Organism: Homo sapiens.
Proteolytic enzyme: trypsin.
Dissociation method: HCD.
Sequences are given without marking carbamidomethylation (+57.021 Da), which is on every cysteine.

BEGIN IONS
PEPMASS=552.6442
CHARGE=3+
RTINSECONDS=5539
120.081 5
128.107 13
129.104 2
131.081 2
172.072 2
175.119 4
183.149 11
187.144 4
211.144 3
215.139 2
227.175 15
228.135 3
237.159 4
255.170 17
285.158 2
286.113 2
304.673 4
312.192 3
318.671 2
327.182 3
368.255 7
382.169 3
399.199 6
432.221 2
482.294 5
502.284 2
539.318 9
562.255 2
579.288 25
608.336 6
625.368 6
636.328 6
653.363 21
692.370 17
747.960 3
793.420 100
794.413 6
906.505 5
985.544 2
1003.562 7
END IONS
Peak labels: 793.420 y6, 579.288 y4, 653.363 b6, 692.370 y5, 255.170 b2, 227.175 a2, 128.107 a1, 183.149 internal-PI-CO, 539.318 b5, 1003.562 y8, 368.255 b3, 399.199 internal-INGN, 625.368 a6, 906.505 y7, 120.081 imm(F), 482.294 b4, 175.119 y1, 237.159 b2-H2O, 187.144 internal-IT-CO, 228.135 internal-IN, 312.192 internal-PIT, 211.144 internal-PI, 432.221 y3, 985.544 y8-H2O, 215.139 internal-IT, 172.072 internal-NG, 502.284 y8^2, 286.113 internal-NGN, 285.158 internal-ING
Rank 1: [+42.0106]-LVINGNPITIFQER (secure, 99%)
PTMs: acetylation on the N-terminus
Chemical formula: C75H122N20O22
Error: +3.9 ppm
Cleavages seen: 11 of 13
Source protein: Glyceraldehyde-3-phosphate dehydrogenase (GAPDH, P04406)
Protein positions: 67-80
Observed mass: 1654.911 Da